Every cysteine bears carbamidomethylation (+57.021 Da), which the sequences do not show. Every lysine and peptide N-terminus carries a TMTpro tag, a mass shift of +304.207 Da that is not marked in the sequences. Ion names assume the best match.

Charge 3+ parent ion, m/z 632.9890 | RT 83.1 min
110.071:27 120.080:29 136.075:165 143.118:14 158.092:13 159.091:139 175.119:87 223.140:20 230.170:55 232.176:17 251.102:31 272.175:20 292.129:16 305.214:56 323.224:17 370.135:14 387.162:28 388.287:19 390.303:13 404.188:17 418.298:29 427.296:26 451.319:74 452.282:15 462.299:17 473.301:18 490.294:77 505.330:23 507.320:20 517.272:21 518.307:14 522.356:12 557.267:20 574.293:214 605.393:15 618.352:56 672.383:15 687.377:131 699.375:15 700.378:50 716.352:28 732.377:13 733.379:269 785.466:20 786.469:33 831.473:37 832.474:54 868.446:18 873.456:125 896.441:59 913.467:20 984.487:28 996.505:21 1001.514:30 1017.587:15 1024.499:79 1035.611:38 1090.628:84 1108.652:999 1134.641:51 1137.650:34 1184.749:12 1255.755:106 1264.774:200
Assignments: 175.119 = y1 | 404.188 = y3 | 517.272 = y4 | 574.293 = y5 | 687.377 = y6 | 873.456 = y7 | 1001.514 = y8 | 490.294 = b2 | 618.352 = b3 | 733.379 = b4 | 896.441 = b5 | 1024.499 = b6 | 158.092 = y1-17 | 387.162 = y3-17 | 557.267 = y5-17 | 984.487 = y8-17 | 716.352 = b4-17 | 462.299 = a2 | 868.446 = a5 | 996.505 = a6 | 136.075 = imm. Y | 159.091 = imm. W | 305.214 = cleaved tag
Rank 1: NAQDYQWIGLNDR - near certain, 99%
Modifications: only the fixed ones; Intensity explained: 42%; Bonds covered: 10 of 12; Protein match: Aggrecan core protein (Acan, Q61282); Protein's organism: Mus musculus; Measured neutral mass: 1895.945 Da

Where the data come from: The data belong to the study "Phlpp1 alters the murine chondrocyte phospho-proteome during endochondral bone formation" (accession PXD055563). The sample analysed here came from Mus musculus. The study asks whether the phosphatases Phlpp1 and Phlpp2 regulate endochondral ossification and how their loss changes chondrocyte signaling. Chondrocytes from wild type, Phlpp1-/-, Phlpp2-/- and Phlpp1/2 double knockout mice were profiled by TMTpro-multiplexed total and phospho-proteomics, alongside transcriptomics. Experimental condition: material: chondrocytes; extract: total protein (unenriched); fraction: 12. The peptides come from proteins digested with trypsin. Spectra were acquired on Orbitrap Fusion Lumos.